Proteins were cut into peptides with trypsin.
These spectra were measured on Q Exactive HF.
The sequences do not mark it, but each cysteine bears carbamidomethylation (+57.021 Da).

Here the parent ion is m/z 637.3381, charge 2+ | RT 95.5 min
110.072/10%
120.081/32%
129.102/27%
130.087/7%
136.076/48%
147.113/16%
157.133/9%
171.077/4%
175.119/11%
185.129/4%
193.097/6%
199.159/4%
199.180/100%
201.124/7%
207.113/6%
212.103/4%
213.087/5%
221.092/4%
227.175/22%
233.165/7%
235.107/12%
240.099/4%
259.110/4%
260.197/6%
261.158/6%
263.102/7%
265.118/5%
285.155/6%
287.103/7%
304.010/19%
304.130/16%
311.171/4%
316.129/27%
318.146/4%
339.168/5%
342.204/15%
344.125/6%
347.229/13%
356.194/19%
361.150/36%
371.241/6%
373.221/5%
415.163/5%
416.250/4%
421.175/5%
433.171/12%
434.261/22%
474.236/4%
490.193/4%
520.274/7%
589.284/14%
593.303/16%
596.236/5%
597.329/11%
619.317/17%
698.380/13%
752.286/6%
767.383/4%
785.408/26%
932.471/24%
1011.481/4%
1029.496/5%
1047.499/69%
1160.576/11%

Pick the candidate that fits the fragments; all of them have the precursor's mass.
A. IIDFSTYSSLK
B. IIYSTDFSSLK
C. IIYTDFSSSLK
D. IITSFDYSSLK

It's A: IIDFSTYSSLK.

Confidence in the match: 99%
What each peak is: 120.081 Imm-F, 129.102 y_1-18, 130.087 y_1-17, 136.076 Imm-Y, 147.113 y_1, 199.180 a_2, 201.124 internal SL, 207.113 internal FS-28, 227.175 b_2, 235.107 internal FS, 260.197 y_2, 263.102 internal DF, 265.118 internal TY, 342.204 b_3, 347.229 y_3, 416.250 y_4-18, 434.261 y_4, 597.329 y_5, 698.380 y_6, 767.383 y_7-18, 785.408 y_7, 932.471 y_8, 1029.496 y_9-18, 1047.499 y_9, 1160.576 y_10